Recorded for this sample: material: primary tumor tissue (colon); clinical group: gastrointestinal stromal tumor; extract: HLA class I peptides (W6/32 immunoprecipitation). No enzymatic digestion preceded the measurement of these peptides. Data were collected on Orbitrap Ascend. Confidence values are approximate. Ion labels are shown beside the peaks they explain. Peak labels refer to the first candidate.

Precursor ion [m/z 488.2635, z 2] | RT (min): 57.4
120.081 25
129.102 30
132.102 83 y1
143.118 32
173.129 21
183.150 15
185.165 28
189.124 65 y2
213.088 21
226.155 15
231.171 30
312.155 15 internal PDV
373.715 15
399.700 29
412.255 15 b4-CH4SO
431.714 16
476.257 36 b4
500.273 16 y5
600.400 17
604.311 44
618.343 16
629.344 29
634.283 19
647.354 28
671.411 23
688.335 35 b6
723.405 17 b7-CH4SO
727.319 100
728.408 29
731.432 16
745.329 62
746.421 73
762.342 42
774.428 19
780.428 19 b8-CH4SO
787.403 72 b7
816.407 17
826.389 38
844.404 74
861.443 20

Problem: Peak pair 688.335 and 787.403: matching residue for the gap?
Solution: Observed difference: 99.068. Matching residue: valine (V). Residue mass: 99.068.

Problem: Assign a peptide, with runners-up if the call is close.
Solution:
- KISM(+15.99)PDVGL | confident, 99%

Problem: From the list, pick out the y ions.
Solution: y1, y2 and y5.

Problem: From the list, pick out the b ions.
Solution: b4, b6 and b7.

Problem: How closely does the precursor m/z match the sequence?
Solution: Referenced to the computed m/z of 488.2626, the error is +1.8 ppm.